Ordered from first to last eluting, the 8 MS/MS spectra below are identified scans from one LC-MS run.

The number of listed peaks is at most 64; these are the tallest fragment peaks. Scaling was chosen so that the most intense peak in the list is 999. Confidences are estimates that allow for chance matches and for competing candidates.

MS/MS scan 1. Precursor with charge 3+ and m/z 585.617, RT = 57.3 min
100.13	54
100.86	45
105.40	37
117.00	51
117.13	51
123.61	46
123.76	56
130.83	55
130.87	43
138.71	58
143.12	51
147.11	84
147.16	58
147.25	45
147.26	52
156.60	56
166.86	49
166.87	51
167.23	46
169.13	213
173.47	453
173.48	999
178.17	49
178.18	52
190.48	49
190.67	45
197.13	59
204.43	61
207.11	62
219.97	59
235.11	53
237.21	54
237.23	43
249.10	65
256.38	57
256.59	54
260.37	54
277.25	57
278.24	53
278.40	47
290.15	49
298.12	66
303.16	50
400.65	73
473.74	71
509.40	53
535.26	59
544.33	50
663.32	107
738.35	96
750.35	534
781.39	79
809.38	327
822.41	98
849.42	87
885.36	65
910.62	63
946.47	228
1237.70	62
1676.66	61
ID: EHATLEGAPVSGAAGEMK
Assignment confidence: fairly confident
Protein match: Cytochrome c family protein (DVU_2483, Q728W9); Organism: Nitratidesulfovibrio vulgaris
Peak assignments: y_8 (750.35); b_8 (809.38); y_10 (946.47); y_7 (663.32); b_7 (738.35); y_9 (849.42); y_1 (147.11); a_8 (781.39); y_10++ (473.74); b_2-H2O (249.10); y_5 (535.26)

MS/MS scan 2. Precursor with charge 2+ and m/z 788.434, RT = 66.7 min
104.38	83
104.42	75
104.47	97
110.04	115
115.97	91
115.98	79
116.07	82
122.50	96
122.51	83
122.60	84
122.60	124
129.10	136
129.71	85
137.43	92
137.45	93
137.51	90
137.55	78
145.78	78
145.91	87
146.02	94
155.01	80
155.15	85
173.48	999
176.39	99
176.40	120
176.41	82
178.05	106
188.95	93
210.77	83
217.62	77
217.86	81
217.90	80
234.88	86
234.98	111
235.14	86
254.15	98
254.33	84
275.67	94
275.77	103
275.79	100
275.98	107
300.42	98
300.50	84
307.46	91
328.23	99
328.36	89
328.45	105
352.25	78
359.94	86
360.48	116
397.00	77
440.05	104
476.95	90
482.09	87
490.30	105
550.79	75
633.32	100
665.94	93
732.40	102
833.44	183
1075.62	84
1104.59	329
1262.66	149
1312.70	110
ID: VTLGTGTLTVETLDR
Assignment confidence: fairly confident
Protein match: Sensory box protein (DVU_2590, Q728L3); Organism: Nitratidesulfovibrio vulgaris
Peak assignments: y_10 (1104.59); y_7 (833.44); y_12 (1262.66); y_6 (732.40); y_5 (633.32)

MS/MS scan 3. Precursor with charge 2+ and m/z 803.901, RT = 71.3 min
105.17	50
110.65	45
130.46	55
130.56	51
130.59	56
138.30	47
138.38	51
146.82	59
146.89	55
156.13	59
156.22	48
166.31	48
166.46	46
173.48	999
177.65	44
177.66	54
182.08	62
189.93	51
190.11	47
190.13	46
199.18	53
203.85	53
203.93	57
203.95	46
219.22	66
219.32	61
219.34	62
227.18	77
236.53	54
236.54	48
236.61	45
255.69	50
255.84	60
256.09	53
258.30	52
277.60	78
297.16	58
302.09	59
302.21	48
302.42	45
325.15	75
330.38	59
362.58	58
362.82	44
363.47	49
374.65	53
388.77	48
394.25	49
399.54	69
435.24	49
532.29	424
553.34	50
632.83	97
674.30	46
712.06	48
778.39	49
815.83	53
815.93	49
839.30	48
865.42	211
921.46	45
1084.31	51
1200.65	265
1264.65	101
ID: GPSTPFVM(ox)ELPPYR
Assignment confidence: fairly confident
Protein match: Ferrous iron transport protein B (feoB, Q728N2); Organism: Nitratidesulfovibrio vulgaris
Peak assignments: y_4 (532.29); y_10-CH4SO (1200.65); y_10 (1264.65); y_10++ (632.83); b_4-H2O (325.15); y_3 (435.24); y_7 (921.46)

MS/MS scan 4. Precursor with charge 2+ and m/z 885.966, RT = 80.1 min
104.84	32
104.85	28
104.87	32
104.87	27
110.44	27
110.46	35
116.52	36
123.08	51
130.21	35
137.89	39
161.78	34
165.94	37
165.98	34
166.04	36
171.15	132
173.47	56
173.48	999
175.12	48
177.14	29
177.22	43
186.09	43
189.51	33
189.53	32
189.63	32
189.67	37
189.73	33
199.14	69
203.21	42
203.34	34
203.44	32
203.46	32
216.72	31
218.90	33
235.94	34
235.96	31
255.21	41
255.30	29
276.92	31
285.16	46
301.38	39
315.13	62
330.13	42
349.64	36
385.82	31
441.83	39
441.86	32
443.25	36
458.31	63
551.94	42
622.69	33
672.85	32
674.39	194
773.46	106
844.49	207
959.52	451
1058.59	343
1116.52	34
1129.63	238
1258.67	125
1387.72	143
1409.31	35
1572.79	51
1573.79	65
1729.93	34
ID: VVGQEEAVDAVSEAVLR
Assignment confidence: confident
Protein match: Chaperone protein ClpB (clpB, Q72AW6); Organism: Nitratidesulfovibrio vulgaris
Peak assignments: y_9 (959.52); y_10 (1058.59); y_11 (1129.63); y_8 (844.49); y_6 (674.39); y_13 (1387.72); a_2 (171.15); y_12 (1258.67); y_7 (773.46); b_2 (199.14); y_15 isotope (1573.79); y_4 (458.31); GQE internal (315.13); y_15 (1572.79); y_1 (175.12); VGQ internal (285.16); GQ internal (186.09); EEA internal (330.13)

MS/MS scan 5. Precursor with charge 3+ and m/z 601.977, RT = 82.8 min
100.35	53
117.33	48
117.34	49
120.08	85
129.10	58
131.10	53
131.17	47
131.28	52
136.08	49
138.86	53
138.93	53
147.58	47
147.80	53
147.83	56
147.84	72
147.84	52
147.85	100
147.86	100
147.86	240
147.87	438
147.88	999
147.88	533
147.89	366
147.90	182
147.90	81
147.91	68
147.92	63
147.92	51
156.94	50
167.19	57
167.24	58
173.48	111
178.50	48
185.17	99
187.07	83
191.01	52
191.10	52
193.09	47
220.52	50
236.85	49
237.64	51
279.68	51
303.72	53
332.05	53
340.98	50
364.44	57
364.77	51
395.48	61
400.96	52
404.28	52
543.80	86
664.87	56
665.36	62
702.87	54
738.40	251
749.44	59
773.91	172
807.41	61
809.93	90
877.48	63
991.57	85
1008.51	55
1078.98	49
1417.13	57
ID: ADAAFELGLQRPC(cam)VTR
Assignment confidence: fairly confident
Protein match: Glycerol-3-phosphate dehydrogenase (DVU_3132, Q726H6); Organism: Nitratidesulfovibrio vulgaris
Peak assignments: y_12++ (738.40); y_13++ (773.91); y_9++ (543.80); imm(F) (120.08); b_2 (187.07); y_11++ isotope (665.36); y_11++ (664.87)

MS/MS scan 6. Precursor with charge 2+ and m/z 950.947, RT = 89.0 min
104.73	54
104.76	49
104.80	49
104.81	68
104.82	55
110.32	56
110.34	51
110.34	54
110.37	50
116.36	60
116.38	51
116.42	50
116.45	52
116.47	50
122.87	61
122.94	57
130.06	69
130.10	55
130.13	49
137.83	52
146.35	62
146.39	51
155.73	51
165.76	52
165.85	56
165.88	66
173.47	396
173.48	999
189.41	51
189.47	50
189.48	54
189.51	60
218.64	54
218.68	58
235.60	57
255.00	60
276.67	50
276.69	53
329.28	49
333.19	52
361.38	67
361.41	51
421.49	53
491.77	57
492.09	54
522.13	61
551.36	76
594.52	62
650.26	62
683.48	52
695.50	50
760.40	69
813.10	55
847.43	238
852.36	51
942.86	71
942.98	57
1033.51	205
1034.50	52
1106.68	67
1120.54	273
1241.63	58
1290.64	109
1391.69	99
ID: YGTGMTGLSWSGESLAAGR
Assignment confidence: fairly confident
Protein match: Uncharacterized protein (DVU_1005, Q72DC4); Organism: Nitratidesulfovibrio vulgaris
Peak assignments: y_11 (1120.54); y_9 (847.43); y_10 (1033.51); y_13 (1290.64); y_14 (1391.69); y_8 (760.40); b_7-H2O (650.26)

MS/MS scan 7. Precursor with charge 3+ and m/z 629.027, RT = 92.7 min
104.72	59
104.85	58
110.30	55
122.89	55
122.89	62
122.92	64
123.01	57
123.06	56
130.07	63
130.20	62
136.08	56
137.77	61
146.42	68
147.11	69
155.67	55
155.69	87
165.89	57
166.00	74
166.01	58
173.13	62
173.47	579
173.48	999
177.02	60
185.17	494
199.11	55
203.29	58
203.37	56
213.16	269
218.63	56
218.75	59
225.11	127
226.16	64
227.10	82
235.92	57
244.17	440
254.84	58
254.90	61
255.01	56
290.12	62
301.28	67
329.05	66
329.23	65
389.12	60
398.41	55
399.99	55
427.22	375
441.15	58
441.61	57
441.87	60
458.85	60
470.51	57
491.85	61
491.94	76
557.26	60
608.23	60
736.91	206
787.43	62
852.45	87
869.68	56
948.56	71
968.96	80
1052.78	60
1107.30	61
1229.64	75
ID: LVVTPEIGEAKEYLVPK
Assignment confidence: fairly confident
Protein match: DNA-directed RNA polymerase subunit beta' (rpoC, Q727C6); Organism: Nitratidesulfovibrio vulgaris
Peak assignments: a_2 (185.17); y_2 (244.17); VTPE internal (427.22); b_2 (213.16); y_13++ (736.91); y_1 (147.11); y_2-H2O (226.16); y_14++ (787.43); imm(Y) (136.08)

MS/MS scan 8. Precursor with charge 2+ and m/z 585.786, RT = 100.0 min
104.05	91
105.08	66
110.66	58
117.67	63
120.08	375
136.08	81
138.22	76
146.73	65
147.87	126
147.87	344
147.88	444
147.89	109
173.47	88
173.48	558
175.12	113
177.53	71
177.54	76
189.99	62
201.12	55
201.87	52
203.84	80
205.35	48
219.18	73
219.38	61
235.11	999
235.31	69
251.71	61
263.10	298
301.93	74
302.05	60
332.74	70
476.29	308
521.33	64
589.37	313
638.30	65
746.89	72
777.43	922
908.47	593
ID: DFMGMISTLR
Assignment confidence: confident
Protein match: Uncharacterized protein (DVU_0410, Q72F08); Organism: Nitratidesulfovibrio vulgaris
Peak assignments: a_2 (235.11); y_7 (777.43); y_8 (908.47); imm(F) (120.08); y_5 (589.37); y_4 (476.29); b_2 (263.10); y_1 (175.12); imm(M) (104.05); IS internal (201.12)

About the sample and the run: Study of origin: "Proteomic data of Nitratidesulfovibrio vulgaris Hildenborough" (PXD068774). The sample was sourced from Nitratidesulfovibrio vulgaris str. Hildenborough. The sample: strain: Hildenborough DSM 644; material: whole cell pellet; treatment: no sulfamethoxazole; dose: 0 µM; medium: hydrogen, acetate, sulfate; time: day 31, late stationary phase; extract: tryptic digest of crude extract. Digestion protease: trypsin. Mass spectrometer Orbitrap Fusion, fragmentation HCD.